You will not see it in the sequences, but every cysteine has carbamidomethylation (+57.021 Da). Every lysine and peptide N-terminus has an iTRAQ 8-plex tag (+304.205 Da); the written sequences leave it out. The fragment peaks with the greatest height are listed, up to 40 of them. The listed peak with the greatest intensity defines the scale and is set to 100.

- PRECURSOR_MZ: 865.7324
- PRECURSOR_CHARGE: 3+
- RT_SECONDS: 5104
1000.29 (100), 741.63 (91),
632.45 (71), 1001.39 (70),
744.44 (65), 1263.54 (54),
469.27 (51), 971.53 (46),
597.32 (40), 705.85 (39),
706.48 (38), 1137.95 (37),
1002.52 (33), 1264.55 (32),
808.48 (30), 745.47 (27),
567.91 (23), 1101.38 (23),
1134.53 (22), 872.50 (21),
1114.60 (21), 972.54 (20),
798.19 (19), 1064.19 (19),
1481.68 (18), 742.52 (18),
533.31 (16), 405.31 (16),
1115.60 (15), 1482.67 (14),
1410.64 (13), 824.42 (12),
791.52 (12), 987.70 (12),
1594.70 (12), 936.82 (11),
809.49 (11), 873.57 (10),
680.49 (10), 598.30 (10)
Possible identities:
  M[Oxidation]ENEFYEFALEQFQFM[Oxidation]R 99%
Modified residues: oxidation on M1 and oxidation on M16 | Elemental formula: C111[13C]7H167N26[15N]O35S2 | Calculated mass: 2594.1765 Da | Precursor error: -0.4 ppm | Intensity explained: 75% | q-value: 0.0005 | Source protein: Heparan sulfate 2-O-sulfotransferase 1 (Hs2st1, G3V7N0) | Protein positions: 312-328 | Precursor neutral mass: 2594.175 Da
Peak identities: 1000.29 [b13(2+)] | 741.63 [b9(2+)] | 632.45 [b7(2+)] | 744.44 [y5] | 1263.54 [b7] | 469.27 [y3] | 971.53 [b5] | 597.32 [y4] | 705.85 [b8(2+)] | 1137.95 [b15(2+)] | 1264.55 [b7 isotope] | 745.47 [y5 isotope] | 567.91 [b6(2+)] | 1134.53 [b6] | 872.50 [y6] | 1114.60 [y8] | 972.54 [b5 isotope] | 798.19 [b10(2+)] | 1064.19 [b14(2+)] | 1481.68 [b9] | 1115.60 [y8 isotope] | 1482.67 [b9 isotope] | 1410.64 [b8] | 824.42 [b4] | 1594.70 [b10] | 873.57 [y6 isotope] | 598.30 [y4 isotope]

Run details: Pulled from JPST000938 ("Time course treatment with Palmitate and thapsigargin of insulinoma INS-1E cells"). Derived from Rattus rattus. Recorded for this sample: material: INS-1E insulinoma cells; strain: INS-1E. Cleaved with trypsin. The measurements used LTQ Orbitrap Velos as the mass spectrometer and CID for fragmentation. Fragments were measured at unit resolution, so match them within 0.5 m/z.